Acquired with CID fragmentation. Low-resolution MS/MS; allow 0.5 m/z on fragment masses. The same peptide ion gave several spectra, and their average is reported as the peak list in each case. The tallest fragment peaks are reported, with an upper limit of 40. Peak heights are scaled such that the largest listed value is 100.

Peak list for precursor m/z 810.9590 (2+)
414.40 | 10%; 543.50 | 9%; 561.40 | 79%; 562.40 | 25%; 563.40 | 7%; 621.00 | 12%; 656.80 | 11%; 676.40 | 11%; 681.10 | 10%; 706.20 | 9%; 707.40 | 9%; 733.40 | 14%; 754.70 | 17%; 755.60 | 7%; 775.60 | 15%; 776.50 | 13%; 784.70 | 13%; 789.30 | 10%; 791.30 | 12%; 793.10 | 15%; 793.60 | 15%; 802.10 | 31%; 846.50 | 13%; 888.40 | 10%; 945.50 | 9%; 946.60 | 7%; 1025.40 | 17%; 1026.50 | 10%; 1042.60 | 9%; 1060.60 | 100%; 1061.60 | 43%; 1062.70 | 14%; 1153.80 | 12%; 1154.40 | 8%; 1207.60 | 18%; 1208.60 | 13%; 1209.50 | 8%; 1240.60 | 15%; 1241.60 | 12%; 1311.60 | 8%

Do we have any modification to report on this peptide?
Nope.

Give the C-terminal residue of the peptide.
K = lysine.

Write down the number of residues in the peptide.
The peptide is 16 residues long.

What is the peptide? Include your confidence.
LPVASGAHIVDFPVAK (99%)

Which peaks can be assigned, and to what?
[(1060.60, "b11"), (561.40, "y5"), (1061.60, "b11 M+1"), (802.10, "p-H2O++"), (562.40, "y5 M+1"), (1207.60, "b12"), (1025.40, "y9"), (754.70, "y15++"), (775.60, "y7"), (1240.60, "y12"), (733.40, "b8"), (1208.60, "b12 M+1"), (846.50, "b9"), (1153.80, "y11"), (621.00, "y12++"), (1241.60, "y12 M+1"), (676.40, "y6"), (1026.50, "y9 M+1"), (888.40, "y8"), (414.40, "y4"), (1042.60, "b11-H2O"), (945.50, "b10"), (706.20, "y14++"), (1311.60, "y13"), (946.60, "b10 M+1")]

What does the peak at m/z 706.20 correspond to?
That peak, m/z 706.20, is y14++: the last 14 residues (VASGAHIVDFPVAK), charge 2+.

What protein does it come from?
L-serine dehydratase TdcG (tdcG, P42630), residues 96 to 111.